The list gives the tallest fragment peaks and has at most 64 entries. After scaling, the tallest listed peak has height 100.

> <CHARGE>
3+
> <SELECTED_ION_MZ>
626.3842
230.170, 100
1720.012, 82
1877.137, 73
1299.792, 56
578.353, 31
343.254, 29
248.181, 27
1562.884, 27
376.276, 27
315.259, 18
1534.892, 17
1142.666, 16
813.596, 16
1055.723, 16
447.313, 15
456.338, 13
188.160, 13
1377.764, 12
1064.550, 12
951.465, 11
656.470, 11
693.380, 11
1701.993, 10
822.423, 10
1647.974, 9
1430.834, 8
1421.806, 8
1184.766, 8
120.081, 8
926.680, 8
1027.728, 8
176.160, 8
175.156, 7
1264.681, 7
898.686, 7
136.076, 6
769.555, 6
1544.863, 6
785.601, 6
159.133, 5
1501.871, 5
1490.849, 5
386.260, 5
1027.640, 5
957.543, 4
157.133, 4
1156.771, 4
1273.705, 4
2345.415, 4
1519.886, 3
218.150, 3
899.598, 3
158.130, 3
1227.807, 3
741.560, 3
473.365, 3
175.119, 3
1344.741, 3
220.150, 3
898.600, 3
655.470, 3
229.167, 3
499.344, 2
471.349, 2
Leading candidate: [TMT6plex]-LIK[TMT6plex]LEEDMAK[TMT6plex]
Confidence: tentative, 50%
Could also be: [TMT6plex]-IIK[TMT6plex]LEEDMAK[TMT6plex] [tentative, 50%]
The sequence fits with Ile and with Leu.
Fragment ions (best match): y1 = 376.276, y2 = 447.313, y3 = 578.353, y4 = 693.380, y5 = 822.423, y6 = 951.465, y7 = 1064.550, y8 = 1421.806, y9 = 1534.892, b1 = 343.254, b2 = 456.338, b3 = 813.596, b4 = 926.680, b5 = 1055.723, b6 = 1184.766, b7 = 1299.792, b8 = 1430.834, b9 = 1501.871, a1 = 315.259, a3 = 785.601, a4 = 898.686, a5 = 1027.728, a6 = 1156.771, p = 1877.137, whole tag = 230.170

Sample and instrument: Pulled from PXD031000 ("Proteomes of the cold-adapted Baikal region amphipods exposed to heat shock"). The digesting enzyme was trypsin. Recorded on Q Exactive. Peaks come from MaxQuant's processed lists, in which most multiply charged fragments are given as 1+.